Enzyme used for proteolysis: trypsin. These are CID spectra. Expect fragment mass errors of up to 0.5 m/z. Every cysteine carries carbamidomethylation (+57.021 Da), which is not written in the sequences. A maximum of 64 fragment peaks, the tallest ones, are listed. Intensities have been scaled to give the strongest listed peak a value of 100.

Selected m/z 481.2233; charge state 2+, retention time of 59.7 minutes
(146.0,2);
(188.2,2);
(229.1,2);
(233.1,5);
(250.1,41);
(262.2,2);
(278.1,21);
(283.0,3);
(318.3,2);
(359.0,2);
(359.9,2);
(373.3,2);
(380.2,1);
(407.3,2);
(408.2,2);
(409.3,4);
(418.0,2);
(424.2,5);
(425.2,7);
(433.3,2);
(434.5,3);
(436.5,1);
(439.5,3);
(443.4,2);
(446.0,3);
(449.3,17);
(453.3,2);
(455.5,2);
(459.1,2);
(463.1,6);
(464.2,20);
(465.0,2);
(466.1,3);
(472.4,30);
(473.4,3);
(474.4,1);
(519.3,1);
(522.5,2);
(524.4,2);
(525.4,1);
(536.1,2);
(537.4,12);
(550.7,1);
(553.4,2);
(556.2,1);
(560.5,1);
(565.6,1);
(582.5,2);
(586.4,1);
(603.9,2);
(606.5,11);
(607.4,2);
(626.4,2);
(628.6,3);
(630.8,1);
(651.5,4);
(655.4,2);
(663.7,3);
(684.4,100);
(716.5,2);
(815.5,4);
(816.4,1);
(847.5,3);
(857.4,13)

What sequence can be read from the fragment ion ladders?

With m/z 481.2233 and charge 2+, the precursor has a neutral mass of 960.432 Da.

Beginning at water plus a proton (19.018), read the y ions from the C-terminus:
y2 262.2: +243.2 = tentatively D + K/Q, or E + N, or G + W, or R + S, order unknown
y3 409.3: +147.1 = F
y4 537.4: +128.1 = K/Q
y5 684.4: +147.0 = F
y6 847.5: +163.1 = Y
Delta mass, final y ion to intact peptide (MH+): 113.9 = N

b ladder, read from the N-terminal end, beginning with a proton (1.007):
b2 278.1: +277.1 = tentatively N + Y, order unknown
b3 425.2: +147.1 = F
b(n) 815.5: +390.3 = unidentified residues
Subtracting water and the last b ion from MH+: 127.9 = K/Q

From b 815.5, y 262.2 and the neutral mass: 115.3 = D

NYFQFDK, calculated mass 960.434 Da, is the peptide that was matched. Caveat: nothing in these steps tells K from Q.

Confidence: near certain
Ion assignments: a2 = 250.1; y2 = 262.2; b2 = 278.1; y3 = 409.3; y6++ = 424.2; b3 = 425.2; precursor-H2O++ = 472.4; y4 = 537.4; y5 = 684.4; b6 = 815.5; b6 13C = 816.4; y6 = 847.5